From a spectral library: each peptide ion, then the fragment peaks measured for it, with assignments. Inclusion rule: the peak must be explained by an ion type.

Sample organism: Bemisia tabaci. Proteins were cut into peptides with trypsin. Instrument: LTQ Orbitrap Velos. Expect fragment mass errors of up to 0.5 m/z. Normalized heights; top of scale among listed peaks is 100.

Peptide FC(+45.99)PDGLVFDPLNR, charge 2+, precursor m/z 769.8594
482.34 : 5 <y4-NH3>
499.33 : 38 <y4>
500.31 : 7 <y4 M+1>
509.21 : 2 <b4>
614.30 : 18 <y5>
615.38 : 5 <y5 M+1>
621.94 : 100 <y11^2>
661.21 : 2 <b6-H2O>
679.24 : 18 <b6>
680.27 : 2 <b6 M+1>
744.34 : 6 <y6-NH3>
745.45 : 2 <y6-NH3 M+1>
761.40 : 40 <y6>
762.45 : 4 <y6 M+1>
778.31 : 6 <b7>
779.34 : 2 <b7 M+1>
860.42 : 37 <y7>
861.39 : 11 <y7 M+1>
925.18 : 11 <b8>
926.36 : 4 <b8 M+1>
973.49 : 3 <y8>
974.44 : 2 <y8 M+1>
1030.37 : 9 <y9>
1031.48 : 3 <y9 M+1>
1040.25 : 10 <b9>
1041.33 : 5 <b9 M+1>
Match confidence: 99%

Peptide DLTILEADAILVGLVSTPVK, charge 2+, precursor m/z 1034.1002
444.38 : 18 <y4>
531.27 : 3 <y5>
630.33 : 3 <y6>
743.42 : 9 <y7>
744.46 : 3 <y7 M+1>
800.45 : 26 <y8>
801.52 : 7 <y8 M+1>
899.54 : 11 <y9>
900.59 : 3 <y9 M+1>
924.48 : 2 <b9-H2O>
976.37 : 3 <y19^2>
1012.45 : 14 <y10>
1013.52 : 6 <y10 M+1>
1055.38 : 9 <b10>
1056.49 : 3 <b10 M+1>
1150.36 : 2 <b11-H2O>
1168.32 : 10 <b11>
1249.58 : 6 <b12-H2O>
1267.59 : 27 <b12>
1268.60 : 11 <b12 M+1>
1306.60 : 5 <b13-H2O>
1307.59 : 3 <b13-H2O M+1>
1324.58 : 9 <b13>
1325.58 : 5 <b13 M+1>
1437.58 : 10 <b14>
1438.60 : 4 <b14 M+1>
1536.65 : 22 <b15>
1537.62 : 13 <b15 M+1>
1605.69 : 5 <b16-H2O>
1623.65 : 100 <b16>
1706.70 : 12 <b17-H2O>
1707.67 : 10 <b17-H2O M+1>
1724.87 : 3 <b17>
1725.77 : 3 <b17 M+1>
Match confidence: 99%

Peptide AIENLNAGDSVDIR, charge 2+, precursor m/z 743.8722
524.26 : 19 <b5-NH3>
541.27 : 36 <b5>
589.40 : 24 <y5>
638.34 : 17 <b6-NH3>
651.89 : 26 <y12^2>
655.40 : 15 <b6>
709.38 : 36 <b7-NH3>
726.54 : 68 <b7>
727.44 : 14 <b7 M+1>
734.62 : 59 <parent-H2O^2>
761.39 : 100 <y7>
762.38 : 22 <y7 M+1>
832.38 : 60 <y8>
833.40 : 15 <y8 M+1>
946.36 : 95 <y9>
947.43 : 27 <y9 M+1>
1084.45 : 16 <b11>
1199.42 : 15 <b12>
Match confidence: 90%